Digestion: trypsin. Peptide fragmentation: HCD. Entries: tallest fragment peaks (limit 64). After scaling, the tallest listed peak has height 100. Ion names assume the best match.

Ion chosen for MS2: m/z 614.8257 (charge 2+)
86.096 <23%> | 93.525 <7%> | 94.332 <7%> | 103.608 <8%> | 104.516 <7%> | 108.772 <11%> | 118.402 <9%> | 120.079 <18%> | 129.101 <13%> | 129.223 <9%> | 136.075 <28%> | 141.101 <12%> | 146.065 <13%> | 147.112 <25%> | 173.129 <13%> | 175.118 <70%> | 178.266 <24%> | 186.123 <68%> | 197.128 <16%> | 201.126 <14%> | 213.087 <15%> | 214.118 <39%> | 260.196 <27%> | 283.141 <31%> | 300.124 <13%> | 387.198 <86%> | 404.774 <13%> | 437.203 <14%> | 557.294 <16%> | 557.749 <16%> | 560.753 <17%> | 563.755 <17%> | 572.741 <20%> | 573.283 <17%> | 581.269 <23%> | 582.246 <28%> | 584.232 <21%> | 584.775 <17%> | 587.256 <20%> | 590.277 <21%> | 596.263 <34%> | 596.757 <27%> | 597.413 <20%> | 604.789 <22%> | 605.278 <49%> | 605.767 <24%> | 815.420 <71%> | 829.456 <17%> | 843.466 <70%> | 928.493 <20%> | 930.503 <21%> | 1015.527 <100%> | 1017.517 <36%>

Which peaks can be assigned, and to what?
y1: 175.12
y4: 573.28
y6: 815.42
y7: 928.49
y8: 1015.53
b2: 214.12
b3-H2O: 283.14
a2: 186.12
immonium L/I: 86.10
immonium F: 120.08

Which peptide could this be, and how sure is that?
NVSILENFHR
Confidence: 98%

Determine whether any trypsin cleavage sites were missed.
No.

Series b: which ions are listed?
b2.

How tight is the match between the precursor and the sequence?
Using the theoretical m/z of 614.8253, one obtains an error of +0.7 ppm.

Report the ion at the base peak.
You are looking at y8 at m/z 1015.527, which corresponds to the last 8 residues (SILENFHR), charge 1+.